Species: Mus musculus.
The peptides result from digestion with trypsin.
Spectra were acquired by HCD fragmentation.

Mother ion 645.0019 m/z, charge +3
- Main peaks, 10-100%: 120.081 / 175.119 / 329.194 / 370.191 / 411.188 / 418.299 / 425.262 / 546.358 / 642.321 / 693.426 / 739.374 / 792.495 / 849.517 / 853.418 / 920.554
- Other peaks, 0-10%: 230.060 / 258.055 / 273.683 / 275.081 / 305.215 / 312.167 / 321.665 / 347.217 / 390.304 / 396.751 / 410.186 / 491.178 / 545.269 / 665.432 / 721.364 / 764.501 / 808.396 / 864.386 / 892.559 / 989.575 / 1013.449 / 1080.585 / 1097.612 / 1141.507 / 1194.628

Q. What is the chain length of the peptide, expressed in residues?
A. The peptide has 15 residues.

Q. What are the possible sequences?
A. [+304.2071]-IQFVGAC[+57.0215]NPPTDPGR [0.99]

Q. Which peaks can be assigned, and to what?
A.
* 120.081 = F immonium
* 175.119 = y1+
* 275.081 = C[+57.0215]N internal
* 305.215 = tag ion
* 312.167 = y3-NH3+
* 321.665 = y6++
* 329.194 = y3+
* 370.191 = y7++
* 390.304 = a1+
* 411.188 = PPTD internal
* 418.299 = b1+
* 545.269 = y5+
* 546.358 = b2+
* 642.321 = y6+
* 665.432 = a3+
* 693.426 = b3+
* 721.364 = y7-H2O+
* 739.374 = y7+
* 764.501 = a4+
* 792.495 = b4+
* 849.517 = b5+
* 853.418 = y8+
* 892.559 = a6+
* 920.554 = b6+
* 1013.449 = y9+
* 1080.585 = b7+
* 1141.507 = y11+
* 1194.628 = b8+

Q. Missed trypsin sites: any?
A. Missed cleavages: none.

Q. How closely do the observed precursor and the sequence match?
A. Error -0.5 ppm vs. calculated m/z 645.0022.

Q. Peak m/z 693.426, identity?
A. m/z 693.426 = b3+; the first 3 residues (IQF), charge 1+.

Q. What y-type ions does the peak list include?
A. y1, y3, y5, y6, y7, y8, y9 and y11.